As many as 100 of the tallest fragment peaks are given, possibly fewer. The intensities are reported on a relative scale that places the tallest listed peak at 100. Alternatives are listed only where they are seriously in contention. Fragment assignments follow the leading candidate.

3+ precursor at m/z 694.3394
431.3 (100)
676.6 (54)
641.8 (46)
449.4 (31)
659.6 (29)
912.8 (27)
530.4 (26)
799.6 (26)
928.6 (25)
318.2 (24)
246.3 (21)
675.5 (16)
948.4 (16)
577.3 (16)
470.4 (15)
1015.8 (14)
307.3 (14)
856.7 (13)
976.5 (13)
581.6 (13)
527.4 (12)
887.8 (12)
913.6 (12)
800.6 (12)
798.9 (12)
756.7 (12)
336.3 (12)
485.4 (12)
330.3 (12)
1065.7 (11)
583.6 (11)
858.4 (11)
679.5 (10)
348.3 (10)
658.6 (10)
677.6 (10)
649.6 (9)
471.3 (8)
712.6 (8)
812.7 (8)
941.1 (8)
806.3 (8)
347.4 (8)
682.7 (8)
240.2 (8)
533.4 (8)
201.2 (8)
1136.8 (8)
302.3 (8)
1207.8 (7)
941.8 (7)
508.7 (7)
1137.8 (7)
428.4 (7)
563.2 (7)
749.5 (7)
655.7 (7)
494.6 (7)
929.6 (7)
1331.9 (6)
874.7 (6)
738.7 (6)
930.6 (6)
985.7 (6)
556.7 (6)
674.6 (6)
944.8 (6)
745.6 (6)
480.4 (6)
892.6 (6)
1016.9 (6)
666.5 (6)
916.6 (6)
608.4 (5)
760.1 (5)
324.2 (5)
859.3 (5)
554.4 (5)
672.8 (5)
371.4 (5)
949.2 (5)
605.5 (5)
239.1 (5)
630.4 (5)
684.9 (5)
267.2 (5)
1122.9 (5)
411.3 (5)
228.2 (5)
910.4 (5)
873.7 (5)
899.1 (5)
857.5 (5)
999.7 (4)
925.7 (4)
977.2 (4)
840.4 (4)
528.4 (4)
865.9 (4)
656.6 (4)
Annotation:
- y2, 307.3
- y3, 470.4
- y4, 583.6
- y5, 712.6
- y6, 799.6
- y7, 928.6
- y8, 1065.7
- y10, 1207.8
- y14++, 798.9
- y16++, 912.8
- y17++, 948.4
- b3, 371.4
- b6, 674.6
- b8, 874.7
- b11++, 577.3
- b12++, 641.8
- b13-H2O++, 676.6
- y6 isotope, 800.6
- y7 isotope, 929.6
Peptide: K(cm)ALDSTTVAAHESEIYC(cam)K - 0.40; alternatively another sequence or form - 0.60
Observed mass: 2079.996 Da

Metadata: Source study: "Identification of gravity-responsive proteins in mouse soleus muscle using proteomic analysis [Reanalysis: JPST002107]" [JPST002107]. The analysed material came from Mus musculus. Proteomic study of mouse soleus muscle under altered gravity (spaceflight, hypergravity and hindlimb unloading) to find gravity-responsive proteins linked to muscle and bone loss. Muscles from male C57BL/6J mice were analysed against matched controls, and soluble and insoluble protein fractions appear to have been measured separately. The peptides result from digestion with trypsin. Instrument: LTQ Orbitrap Elite; fragmentation: CID. Fragment tolerance: 0.5 m/z.